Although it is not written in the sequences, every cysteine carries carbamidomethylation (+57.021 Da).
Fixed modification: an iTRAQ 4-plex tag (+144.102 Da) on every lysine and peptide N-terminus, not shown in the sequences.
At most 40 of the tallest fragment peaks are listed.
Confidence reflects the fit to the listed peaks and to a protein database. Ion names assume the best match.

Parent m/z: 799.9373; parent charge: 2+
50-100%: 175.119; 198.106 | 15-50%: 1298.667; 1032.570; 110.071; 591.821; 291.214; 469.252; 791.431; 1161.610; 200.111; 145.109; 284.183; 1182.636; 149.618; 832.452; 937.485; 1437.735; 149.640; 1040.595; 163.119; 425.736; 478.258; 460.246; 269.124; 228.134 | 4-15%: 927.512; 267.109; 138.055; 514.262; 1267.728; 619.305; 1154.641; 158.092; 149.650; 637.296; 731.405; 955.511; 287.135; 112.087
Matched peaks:
175.119,y1
731.405,y6
832.452,y7
1032.570,y9
1161.610,y10
1298.667,y11
955.511,b7
478.258,b7++
1182.636,b9
591.821,b9++
158.092,y1-NH3
287.135,y2-NH3
514.262,y4-NH3
425.736,b6-H2O++
469.252,b7-H2O++
927.512,a7
1154.641,a9
791.431,precursor-NH3++
228.134,int. LN
267.109,int. HE
110.071,imm H
112.087,imm R-NH3
145.109,intact tag
Match: RHESLTSLNLER
Est. probability: 0.99
Competing matches: none close
Chemical formula: C64[13C]3H115N22[15N]O22 | Calculated mass: 1597.8658 Da | Explained intensity: 62% | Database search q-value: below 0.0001 | Protein: Protein FAM162A (Fam162a, Q9D6U8) | Neutral mass: 1597.860 Da | Order not shown by the fragments: S4-L5, L8-N9, L10-E11

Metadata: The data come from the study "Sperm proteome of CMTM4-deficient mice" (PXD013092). Sample organism: Mus musculus. Conditions of this sample: material: sperm; itraq mix: Cmtm4 knockout and wild type. Digestion enzyme: trypsin. Data acquired on Q Exactive.